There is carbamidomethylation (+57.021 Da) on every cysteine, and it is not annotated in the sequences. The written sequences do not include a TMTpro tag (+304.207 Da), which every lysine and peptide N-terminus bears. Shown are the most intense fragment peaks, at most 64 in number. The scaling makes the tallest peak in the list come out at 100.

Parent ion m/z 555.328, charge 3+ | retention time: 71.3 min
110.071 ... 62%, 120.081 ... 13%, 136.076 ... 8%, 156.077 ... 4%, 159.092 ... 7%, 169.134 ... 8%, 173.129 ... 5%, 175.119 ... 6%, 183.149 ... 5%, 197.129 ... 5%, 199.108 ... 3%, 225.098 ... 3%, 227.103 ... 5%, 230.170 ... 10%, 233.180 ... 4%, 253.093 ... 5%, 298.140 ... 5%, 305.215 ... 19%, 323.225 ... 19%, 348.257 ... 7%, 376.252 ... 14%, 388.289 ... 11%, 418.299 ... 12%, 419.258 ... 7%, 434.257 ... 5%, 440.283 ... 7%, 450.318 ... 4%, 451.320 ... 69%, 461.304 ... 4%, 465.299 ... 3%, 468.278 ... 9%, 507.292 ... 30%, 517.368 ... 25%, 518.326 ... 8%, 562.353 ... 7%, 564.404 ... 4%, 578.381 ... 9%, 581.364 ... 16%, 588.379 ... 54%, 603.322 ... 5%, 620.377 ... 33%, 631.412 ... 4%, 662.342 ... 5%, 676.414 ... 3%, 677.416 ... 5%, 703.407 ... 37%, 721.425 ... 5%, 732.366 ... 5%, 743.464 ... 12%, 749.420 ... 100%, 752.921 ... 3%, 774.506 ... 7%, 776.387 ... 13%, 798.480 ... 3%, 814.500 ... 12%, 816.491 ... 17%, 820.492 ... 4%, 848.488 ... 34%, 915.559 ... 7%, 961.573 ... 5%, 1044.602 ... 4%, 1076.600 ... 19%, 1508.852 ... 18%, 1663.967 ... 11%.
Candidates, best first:
  AMIEVIN[Deamidated]HK: 0.99
Modified residues: deamidation on N7; Elemental formula: C62[13C]14H128N14[15N]4O20S; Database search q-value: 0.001; Protein's organism: Rattus norvegicus
Fragment matches:
ion	m/z
imm H	110.071
internal-N[Deamidated]H-CO	225.098
internal-N[Deamidated]H	253.093
cleaved tag	305.215
a1	348.257
b1	376.252
y1	451.320
b2	507.292
y2	588.379
b3	620.377
y3	703.407
a4	721.425
b4	749.420
y4-H2O	798.480
y4	816.491
a5	820.492
b5	848.488
y5	915.559
b6	961.573
y6	1044.602
b7	1076.600
prec	1663.967

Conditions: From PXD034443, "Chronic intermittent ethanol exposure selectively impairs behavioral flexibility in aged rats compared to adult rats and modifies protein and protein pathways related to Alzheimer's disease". The sample was obtained from Rattus norvegicus. Sample details: material: hippocampus; time: young adult (8 weeks old at start); tmt mix: ethanol gavage and water gavage rats; fraction: 4. Protease for the digest: trypsin. MS/MS acquired on Q Exactive HF.